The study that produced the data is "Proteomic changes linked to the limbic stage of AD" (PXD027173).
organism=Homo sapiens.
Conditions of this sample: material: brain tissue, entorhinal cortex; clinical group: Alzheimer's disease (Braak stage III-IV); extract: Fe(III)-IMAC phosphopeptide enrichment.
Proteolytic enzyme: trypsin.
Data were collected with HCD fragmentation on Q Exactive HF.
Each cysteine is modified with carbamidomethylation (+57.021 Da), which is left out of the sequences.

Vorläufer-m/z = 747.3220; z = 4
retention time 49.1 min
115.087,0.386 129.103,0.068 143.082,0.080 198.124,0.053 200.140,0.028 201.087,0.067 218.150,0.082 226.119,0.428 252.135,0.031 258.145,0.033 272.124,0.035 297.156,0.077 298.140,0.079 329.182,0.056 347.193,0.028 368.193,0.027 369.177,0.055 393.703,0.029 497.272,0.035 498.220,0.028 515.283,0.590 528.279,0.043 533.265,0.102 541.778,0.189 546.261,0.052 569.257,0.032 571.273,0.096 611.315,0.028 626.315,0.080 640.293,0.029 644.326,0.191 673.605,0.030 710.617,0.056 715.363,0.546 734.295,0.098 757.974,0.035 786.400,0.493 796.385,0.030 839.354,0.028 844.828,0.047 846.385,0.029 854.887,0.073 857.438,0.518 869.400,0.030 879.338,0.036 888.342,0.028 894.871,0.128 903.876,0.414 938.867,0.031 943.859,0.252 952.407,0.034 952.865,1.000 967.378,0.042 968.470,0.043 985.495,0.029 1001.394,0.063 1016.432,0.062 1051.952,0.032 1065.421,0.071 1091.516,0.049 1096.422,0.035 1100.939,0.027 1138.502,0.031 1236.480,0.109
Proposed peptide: KAEGAAT(+79.97)EEEGT(+79.97)PKESEPQAAAEPAEAK
Chance of being right: 0.90
Next best: KAEGAAT(+79.97)EEEGTPKES(+79.97)EPQAAAEPAEAK (0.05)
The fragments leave the site open.
PTMs: phosphorylation on T7 and phosphorylation on T12 | Calculated monoisotopic mass: 2985.2530 Da | Precursor error: +2.0 ppm | Share of listed intensity explained: 91% | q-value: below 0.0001 | Stretches of unproven order: K1-A2, G4-A6, T7-E9, G11-E15, P24-A25, A27-K28
Assignments, assuming the first:
115.087,0.386(internal AA-CO) 129.103,0.068(y1-H2O) 143.082,0.080(internal AA) 198.124,0.053(internal PQ-CO) 200.140,0.028(b2) 201.087,0.067(internal AE) 218.150,0.082(y2) 226.119,0.428(internal PQ) 252.135,0.031(?) 258.145,0.033(y5(2+)) 272.124,0.035(internal AAE) 297.156,0.077(internal PQA) 298.140,0.079(internal AEP) 329.182,0.056(b3) 347.193,0.028(y3) 368.193,0.027(b4-H2O) 369.177,0.055(b4-NH3) 393.703,0.029(y8(2+)) 497.272,0.035(y5-H2O) 498.220,0.028(?) 515.283,0.590(y5) 528.279,0.043(b6) 533.265,0.102(y11-NH3(2+)) 541.778,0.189(y11(2+)) 546.261,0.052(?) 569.257,0.032(?) 571.273,0.096(internal PKESE) 611.315,0.028(b7-H3PO4) 626.315,0.080(y6-H2O) 640.293,0.029(?) 644.326,0.191(y6) 673.605,0.030(?) 710.617,0.056(b19(3+)) 715.363,0.546(y7) 734.295,0.098(b20(3+)) 757.974,0.035(b21(3+)) 786.400,0.493(y8) 796.385,0.030(?) 839.354,0.028(b16-H3PO4(2+)) 844.828,0.047(b15(2+)) 846.385,0.029(?) 854.887,0.073(?) 857.438,0.518(y9) 869.400,0.030(b9-H3PO4) 879.338,0.036(b16-H2O(2+)) 888.342,0.028(b16(2+)) 894.871,0.128(?) 903.876,0.414(b17-H3PO4(2+)) 938.867,0.031(?) 943.859,0.252(b17-H2O(2+)) 952.407,0.034(b18-H3PO4(2+)) 952.865,1.000(b17(2+)) 967.378,0.042(b9) 968.470,0.043(y10-NH3) 985.495,0.029(y10) 1001.394,0.063(b18(2+)) 1016.432,0.062(b19-H3PO4(2+)) 1051.952,0.032(b20-H3PO4(2+)) 1065.421,0.071(b19(2+)) 1091.516,0.049(?) 1096.422,0.035(b10) 1100.939,0.027(b20(2+)) 1138.502,0.031(?) 1236.480,0.109(?)